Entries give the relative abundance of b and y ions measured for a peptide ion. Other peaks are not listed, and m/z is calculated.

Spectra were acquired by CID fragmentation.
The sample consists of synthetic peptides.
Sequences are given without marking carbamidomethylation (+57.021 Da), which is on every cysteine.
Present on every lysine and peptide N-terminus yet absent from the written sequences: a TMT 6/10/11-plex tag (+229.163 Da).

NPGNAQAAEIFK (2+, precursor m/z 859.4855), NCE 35
[
344.213; 5698 (b1)
376.276; 2700 (y1)
441.266; 600 (b2)
498.287; 500 (b3)
523.344; 4499 (y2)
610.845; 200 (y9²⁺)
612.330; 2199 (b4)
636.428; 4399 (y3)
683.367; 1800 (b5)
687.883; 4099 (y11²⁺)
765.471; 2900 (y4)
811.426; 2800 (b6)
836.508; 4599 (y5)
882.463; 1600 (b7)
907.545; 3701 (y6)
953.500; 1600 (b8)
1035.604; 1999 (y7)
1082.543; 3601 (b9)
1106.641; 2099 (y8)
1195.627; 2300 (b10)
1220.684; 1100 (y9)
1277.705; 600 (y10)
1342.695; 1400 (b11)
1374.758; 9999 (y11)
]

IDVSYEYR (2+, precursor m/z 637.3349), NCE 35
[
315.648; 400 (y4²⁺)
338.182; 8598 (y2)
343.254; 600 (b1)
458.281; 4699 (b2)
467.225; 100 (y3)
557.350; 900 (b3)
630.288; 100 (y4)
644.382; 800 (b4)
717.320; 600 (y5)
807.445; 1400 (b5)
816.389; 4399 (y6)
931.416; 1600 (y7)
936.488; 9999 (b6)
1099.551; 900 (b7)
]

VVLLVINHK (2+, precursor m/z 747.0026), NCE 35
[
329.239; 3798 (b1)
370.734; 100 (y4²⁺)
376.276; 4699 (y1)
420.269; 100 (y5²⁺)
428.307; 4299 (b2)
476.811; 100 (y6²⁺)
513.335; 4799 (y2)
533.353; 200 (y7²⁺)
541.391; 7099 (b3)
559.368; 200 (b8²⁺)
582.887; 1500 (y8²⁺)
627.378; 4899 (y3)
654.475; 9999 (b4)
740.462; 5600 (y4)
753.544; 4799 (b5)
839.530; 7001 (y5)
866.628; 4099 (b6)
952.614; 5000 (y6)
980.671; 2500 (b7)
1065.698; 4399 (y7)
1117.729; 2600 (b8)
1164.767; 4499 (y8)
]

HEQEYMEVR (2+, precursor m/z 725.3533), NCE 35
[
274.187; 5800 (y2)
367.229; 2300 (b1)
377.190; 800 (b4²⁺)
403.230; 200 (y3)
413.692; 200 (y6²⁺)
458.722; 2700 (b5²⁺)
496.272; 2800 (b2)
524.242; 700 (b6²⁺)
534.270; 1400 (y4)
542.242; 100 (y8²⁺)
588.763; 3100 (b7²⁺)
624.330; 1300 (b3)
638.297; 1100 (b8²⁺)
697.334; 5200 (y5)
753.373; 4099 (b4)
826.376; 900 (y6)
916.436; 1600 (b5)
954.435; 3000 (y7)
1047.477; 2099 (b6)
1083.478; 3100 (y8)
1176.519; 9999 (b7)
1275.588; 2800 (b8)
]

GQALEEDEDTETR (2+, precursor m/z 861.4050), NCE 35
[
276.167; 2463 (y2)
287.192; 290 (b1)
415.250; 2463 (b2)
486.287; 1014 (b3)
497.702; 145 (y8²⁺)
506.257; 6376 (y4)
562.223; 290 (y9²⁺)
599.371; 2754 (b4)
621.284; 1305 (y5)
654.284; 290 (y11²⁺)
718.313; 580 (y12²⁺)
728.414; 4638 (b5)
750.326; 6957 (y6)
972.484; 9999 (b7)
994.396; 1449 (y8)
1101.526; 2174 (b8)
1123.439; 1449 (y9)
1216.553; 8983 (b9)
1236.523; 1305 (y10)
1307.560; 1739 (y11)
1317.601; 290 (b10)
1435.618; 435 (y12)
1446.643; 2463 (b11)
1547.691; 1014 (b12)
]

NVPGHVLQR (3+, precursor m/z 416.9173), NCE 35
[
175.119; 1300 (y1)
303.178; 800 (y2)
326.698; 1999 (y5²⁺)
344.213; 700 (b1)
355.209; 500 (y6²⁺)
367.711; 9999 (b5²⁺)
403.735; 1999 (y7²⁺)
443.282; 1899 (b2)
453.269; 300 (y8²⁺)
473.787; 900 (b7²⁺)
515.330; 5200 (y4)
537.817; 600 (b8²⁺)
540.334; 100 (b3)
597.356; 3798 (b4)
652.389; 300 (y5)
709.410; 400 (y6)
734.415; 300 (b5)
806.463; 100 (y7)
]

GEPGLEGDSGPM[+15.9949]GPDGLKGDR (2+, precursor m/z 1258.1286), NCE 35
[
416.234; 975 (b2)
570.308; 244 (b4)
683.393; 732 (b5)
704.425; 244 (y4)
766.390; 244 (y13²⁺)
812.435; 1950 (b6)
852.415; 244 (y15²⁺)
869.457; 488 (b7)
874.531; 9999 (y6)
984.484; 9267 (b8)
1050.515; 2683 (y19²⁺)
1071.516; 732 (b9)
1086.610; 488 (y8)
1115.036; 244 (y20²⁺)
1128.537; 732 (b10)
1143.632; 1219 (y9)
1171.073; 3901 (b20²⁺)
1372.625; 488 (b12)
1387.720; 244 (y11)
1444.742; 244 (y12)
1531.774; 6342 (y13)
1641.726; 7074 (b15)
1703.822; 1219 (y15)
]

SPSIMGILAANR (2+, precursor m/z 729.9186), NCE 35
[
289.162; 1100 (y2)
317.202; 3200 (b1)
329.206; 300 (y6²⁺)
360.199; 300 (y3)
414.255; 400 (b2)
431.236; 500 (y4)
501.287; 700 (b3)
544.320; 1000 (y5)
571.821; 300 (y11²⁺)
614.371; 1300 (b4)
657.404; 600 (y6)
714.426; 2700 (y7)
745.412; 800 (b5)
802.433; 2500 (b6)
845.466; 1999 (y8)
915.517; 2400 (b7)
958.550; 600 (y9)
1028.601; 1700 (b8)
1045.582; 700 (y10)
1099.638; 1100 (b9)
1142.635; 9999 (y11)
1170.675; 700 (b10)
1284.718; 1200 (b11)
]

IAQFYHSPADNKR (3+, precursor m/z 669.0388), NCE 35
[
266.692; 357 (y2²⁺)
323.714; 9643 (y3²⁺)
343.254; 1964 (b1)
381.227; 714 (y4²⁺)
414.291; 1428 (b2)
416.746; 357 (y5²⁺)
465.272; 3215 (y6²⁺)
495.274; 3215 (b6²⁺)
508.788; 3215 (y7²⁺)
532.377; 357 (y2)
538.790; 4284 (b7²⁺)
542.350; 2678 (b3)
577.317; 2500 (y8²⁺)
587.316; 536 (b8²⁺)
622.835; 536 (b9²⁺)
646.420; 3750 (y3)
658.849; 2500 (y9²⁺)
680.348; 536 (b10²⁺)
689.418; 4465 (b4)
732.383; 1786 (y10²⁺)
737.370; 179 (b11²⁺)
761.447; 536 (y4)
796.413; 1428 (y11²⁺)
832.484; 9999 (y5)
852.482; 7319 (b5)
915.999; 5893 (b12²⁺)
929.537; 6606 (y6)
989.541; 1786 (b6)
1016.569; 2856 (y7)
1076.573; 1608 (b7)
1153.628; 714 (y8)
1316.691; 179 (y9)
1359.689; 2500 (b10)
]